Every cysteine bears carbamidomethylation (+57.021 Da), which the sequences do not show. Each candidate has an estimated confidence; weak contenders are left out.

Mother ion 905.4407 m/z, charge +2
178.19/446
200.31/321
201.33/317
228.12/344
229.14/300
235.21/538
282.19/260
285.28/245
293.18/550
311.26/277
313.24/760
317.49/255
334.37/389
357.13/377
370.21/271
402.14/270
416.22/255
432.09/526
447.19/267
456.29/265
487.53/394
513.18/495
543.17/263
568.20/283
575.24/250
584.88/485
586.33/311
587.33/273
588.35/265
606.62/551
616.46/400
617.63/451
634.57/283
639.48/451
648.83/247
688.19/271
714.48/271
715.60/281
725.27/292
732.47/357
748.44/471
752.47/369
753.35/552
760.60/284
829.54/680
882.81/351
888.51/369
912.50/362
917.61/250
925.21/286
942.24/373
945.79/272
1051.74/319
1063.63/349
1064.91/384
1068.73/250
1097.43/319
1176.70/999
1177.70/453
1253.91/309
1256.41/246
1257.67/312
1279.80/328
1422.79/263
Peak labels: 317.49 is y3+ | 370.21 is b4-H2O+ | 616.46 is b6-H2O+ | 634.57 is b6+ | 714.48 is y7-H2O+ | 732.47 is y7+ | 829.54 is y8+ | 1063.63 is y10+ | 1176.70 is y11+ | 1177.70 is y11+ iso1 | 1422.79 is y13+
Possible identities:
  TGTQFVLFSPDGQDAAR - 0.99
Formula: C79H120N22O27 | Calculated mass: 1808.8693 Da | Error: -1.4 ppm | Explained intensity: 20% | Bond coverage: 6 of 16 | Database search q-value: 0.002

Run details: Taxon: Deinococcus radiodurans R1 = ATCC 13939 = DSM 20539. Recorded for this sample: strain: R1 (ATCC 13939); material: whole-cell lysate; genotype: wild type; treatment: 8-oxoG-modified RNA bait; medium: TGY; time: harvested at OD600 0.8; extract: RNA affinity pull-down eluate. The sample was digested using trypsin. Fragmentation technique: HCD. Fragment tolerance: 0.5 m/z.